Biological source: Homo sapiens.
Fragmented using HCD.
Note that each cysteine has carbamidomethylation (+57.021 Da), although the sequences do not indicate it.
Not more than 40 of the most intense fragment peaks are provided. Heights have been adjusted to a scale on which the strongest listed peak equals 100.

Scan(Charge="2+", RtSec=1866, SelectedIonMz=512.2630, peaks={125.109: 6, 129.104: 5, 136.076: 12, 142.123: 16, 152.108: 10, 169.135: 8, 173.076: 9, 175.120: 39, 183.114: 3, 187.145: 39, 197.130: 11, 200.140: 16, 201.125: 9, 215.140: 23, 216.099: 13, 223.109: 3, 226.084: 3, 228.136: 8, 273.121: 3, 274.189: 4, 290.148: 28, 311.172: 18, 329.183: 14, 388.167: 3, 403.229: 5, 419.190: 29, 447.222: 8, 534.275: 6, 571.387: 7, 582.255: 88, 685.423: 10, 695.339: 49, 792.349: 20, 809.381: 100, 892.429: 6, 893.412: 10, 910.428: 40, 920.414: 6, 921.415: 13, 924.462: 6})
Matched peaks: 136.076 imm(Y), 175.120 y1, 187.145 a2, 197.130 b2-H2O, 200.140 internal NL-CO, 215.140 b2, 216.099 internal TN, 228.136 internal NL, 273.121 y2-NH3, 290.148 y2, 311.172 b3-H2O, 329.183 b3, 419.190 y3, 582.255 y4, 695.339 y5, 792.349 y6-NH3, 809.381 y6, 893.412 y7-NH3, 910.428 y7
Suggested sequence: LTNLYEDR (prob. 0.99)
Modified residues: none | Formula: C44H70N12O16 | Backbone bonds with an ion: 7 of 7 | Organism: Homo sapiens | Neutral mass: 1022.511 Da